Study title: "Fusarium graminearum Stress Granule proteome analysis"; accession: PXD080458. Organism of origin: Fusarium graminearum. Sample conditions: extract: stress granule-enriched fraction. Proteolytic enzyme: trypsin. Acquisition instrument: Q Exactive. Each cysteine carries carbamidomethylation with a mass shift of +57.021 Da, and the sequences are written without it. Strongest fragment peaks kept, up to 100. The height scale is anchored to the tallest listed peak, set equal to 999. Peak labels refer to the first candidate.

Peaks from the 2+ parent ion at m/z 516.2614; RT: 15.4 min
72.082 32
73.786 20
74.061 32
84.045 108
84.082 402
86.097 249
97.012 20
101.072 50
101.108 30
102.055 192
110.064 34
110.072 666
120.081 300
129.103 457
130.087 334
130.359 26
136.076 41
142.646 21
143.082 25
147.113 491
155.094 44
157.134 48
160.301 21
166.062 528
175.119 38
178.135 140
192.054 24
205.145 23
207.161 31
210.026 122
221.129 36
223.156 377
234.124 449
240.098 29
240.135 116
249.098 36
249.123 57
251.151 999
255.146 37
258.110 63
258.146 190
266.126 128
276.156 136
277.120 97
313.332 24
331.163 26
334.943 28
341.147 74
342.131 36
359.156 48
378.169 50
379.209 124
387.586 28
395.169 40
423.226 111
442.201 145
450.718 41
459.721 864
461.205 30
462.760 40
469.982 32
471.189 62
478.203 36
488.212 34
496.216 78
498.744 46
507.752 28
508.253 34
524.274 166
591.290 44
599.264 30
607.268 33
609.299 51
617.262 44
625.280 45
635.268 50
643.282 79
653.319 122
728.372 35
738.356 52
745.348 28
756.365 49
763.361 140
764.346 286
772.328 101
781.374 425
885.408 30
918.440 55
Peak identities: 147.113 y1; 276.156 y2; 423.226 y3; 524.274 y4; 653.319 y5; 781.374 y6; 918.440 y7; 459.721 y7++; 251.151 b2; 379.209 b3; 508.253 b4; 609.299 b5; 756.365 b6; 885.408 b7; 129.103 y1-H2O; 130.087 y1-NH3; 258.146 y2-H2O; 763.361 y6-H2O; 764.346 y6-NH3; 450.718 y7-H2O++; 591.290 b5-H2O; 738.356 b6-H2O; 223.156 a2; 728.372 a6; 507.752 p-NH3++; 221.129 internal-TF-CO; 240.098 internal-QE-H2O; 249.123 internal-TF; 258.110 internal-QE; 266.126 internal-HQ; 277.120 internal-FE; 341.147 internal-QET-H2O; 359.156 internal-QET; 378.169 internal-ETF; 395.169 internal-HQE; 496.216 internal-HQET; 74.061 Imm-T; 84.045 Imm-E-H2O; 84.082 Imm-K-NH3; 86.097 Imm-L/I; 101.072 Imm-Q; 101.108 Imm-K; 102.055 Imm-E; 110.072 Imm-H; 120.081 Imm-F
Candidate: LHQETFEK
ID confidence: almost certain
Competing matches: none in contention
Molecular formula: C46H70N12O15 | Theoretical neutral mass: 1030.5084 Da | Error: -0.1 ppm | Matched intensity: 75% | Backbone bonds with an ion: 7 of 7 | Precursor neutral mass: 1030.508 Da